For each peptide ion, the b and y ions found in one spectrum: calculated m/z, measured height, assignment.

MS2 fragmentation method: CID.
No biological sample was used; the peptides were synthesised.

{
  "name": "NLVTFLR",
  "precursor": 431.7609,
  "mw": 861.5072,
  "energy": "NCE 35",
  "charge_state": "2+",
  "MZ": [635.388, 536.319, 228.134, 327.203, 435.271, 175.119, 288.203, 374.739],
  "ab": [1.00, 0.67, 0.38, 0.37, 0.03, 0.02, 0.02, 0.02],
  "ion": ["y5", "y4", "b2", "b3", "y3", "y1", "y2", "y6++"]
}

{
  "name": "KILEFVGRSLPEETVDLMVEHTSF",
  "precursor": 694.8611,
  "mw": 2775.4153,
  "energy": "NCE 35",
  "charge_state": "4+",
  "MZ": [907.488, 964.030, 808.426, 719.336, 850.376, 643.023, 1029.551, 620.267, 491.225, 572.348, 605.328, 631.381, 762.740, 800.441, 1030.604, 620.874, 639.805],
  "ab": [1.00, 0.89, 0.67, 0.56, 0.56, 0.44, 0.44, 0.33, 0.22, 0.22, 0.22, 0.22, 0.22, 0.22, 0.22, 0.11, 0.11],
  "ion": ["b16++", "b17++", "b21+++", "y6", "y7", "b17+++", "b18++", "y5", "y4", "b10++", "b16+++", "b5", "b20+++", "b14++", "b9", "b11++", "y11++"]
}

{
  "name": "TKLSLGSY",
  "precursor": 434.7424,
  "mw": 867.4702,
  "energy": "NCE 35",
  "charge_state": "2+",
  "MZ": [639.335, 230.150, 182.081, 687.404, 543.350, 326.135, 269.113, 600.372, 526.251, 343.234, 344.205, 430.266, 439.219, 767.430],
  "ab": [1.00, 0.57, 0.49, 0.48, 0.35, 0.22, 0.19, 0.14, 0.13, 0.11, 0.06, 0.03, 0.03, 0.03],
  "ion": ["y6", "b2", "y1", "b7", "b5", "y3", "y2", "b6", "y5", "b3", "b7++", "b4", "y4", "y7"]
}

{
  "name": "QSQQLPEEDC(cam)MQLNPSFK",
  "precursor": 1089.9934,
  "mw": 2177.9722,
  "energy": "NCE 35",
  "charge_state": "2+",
  "MZ": [1594.688, 478.266, 592.309, 1124.523, 1239.550, 1701.721, 1707.772, 797.847, 585.299, 854.389, 1368.592, 705.393, 833.452, 982.448, 1587.678, 918.419, 940.437, 964.492, 1025.964, 1474.594, 344.156, 472.215, 1055.464, 1346.535, 1497.635, 1835.830],
  "ab": [1.00, 0.18, 0.09, 0.09, 0.09, 0.09, 0.09, 0.07, 0.06, 0.06, 0.06, 0.05, 0.04, 0.04, 0.04, 0.03, 0.03, 0.03, 0.03, 0.03, 0.02, 0.02, 0.02, 0.02, 0.02, 0.02],
  "ion": ["y13", "y4", "y5", "y9", "y10", "b14", "y14", "y13++", "b5", "y14++", "y11", "y6", "y7", "y16++", "b13", "y15++", "b8", "y8", "y17++", "b12", "b3", "b4", "b9", "b11", "y12", "y15"]
}

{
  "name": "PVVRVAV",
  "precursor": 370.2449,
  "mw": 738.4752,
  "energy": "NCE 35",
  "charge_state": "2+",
  "MZ": [543.361, 311.705, 197.128, 642.430, 622.404, 444.293, 551.366, 276.187, 118.086, 296.197, 452.298, 189.123, 226.653, 321.719],
  "ab": [1.00, 0.45, 0.26, 0.17, 0.13, 0.08, 0.06, 0.04, 0.03, 0.03, 0.03, 0.02, 0.02, 0.02],
  "ion": ["y5", "b6++", "b2", "y6", "b6", "y4", "b5", "b5++", "y1", "b3", "b4", "y2", "b4++", "y6++"]
}

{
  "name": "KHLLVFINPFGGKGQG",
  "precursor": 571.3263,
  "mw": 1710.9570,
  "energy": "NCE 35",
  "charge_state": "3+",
  "MZ": [747.378, 374.193, 503.257, 561.291, 605.361, 483.300, 591.398, 965.593, 431.214, 426.279, 531.827, 650.326, 851.550, 446.236, 246.668, 861.421, 492.329, 738.466, 792.438, 487.756, 610.825, 633.872, 726.430, 261.119, 325.666, 379.245, 667.367, 723.909, 754.940, 818.970, 369.737],
  "ab": [1.00, 0.95, 0.79, 0.62, 0.62, 0.51, 0.51, 0.46, 0.36, 0.28, 0.28, 0.26, 0.21, 0.15, 0.13, 0.13, 0.10, 0.10, 0.10, 0.08, 0.08, 0.08, 0.08, 0.05, 0.05, 0.05, 0.05, 0.05, 0.05, 0.05, 0.03],
  "ion": ["y8", "y8++", "y6", "y11++", "b10++", "b8++", "b5", "b8", "y9++", "b7++", "b9++", "y7", "b7", "y5", "b4++", "y9", "b4", "b6", "y15++", "y10++", "y12++", "b11++", "b13++", "y3", "y7++", "b3", "y13++", "y14++", "b14++", "b15++", "b6++"]
}

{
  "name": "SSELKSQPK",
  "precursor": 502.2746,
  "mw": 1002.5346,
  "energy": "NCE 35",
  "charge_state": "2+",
  "MZ": [459.256, 587.351, 700.435, 244.166, 760.384, 458.759, 415.243, 304.114, 829.478, 417.198, 175.071, 350.721, 372.224, 429.222, 857.436, 545.293, 632.325, 147.113, 380.695, 273.150, 316.666, 294.179, 916.510, 230.132],
  "ab": [1.00, 0.72, 0.70, 0.46, 0.43, 0.37, 0.30, 0.27, 0.26, 0.24, 0.20, 0.15, 0.14, 0.12, 0.11, 0.08, 0.08, 0.05, 0.04, 0.03, 0.03, 0.02, 0.02, 0.01],
  "ion": ["y4", "y5", "y6", "y2", "b7", "y8++", "y7++", "b3", "y7", "b4", "b2", "y6++", "y3", "b8++", "b8", "b5", "b6", "y1", "b7++", "b5++", "b6++", "y5++", "y8", "y4++"]
}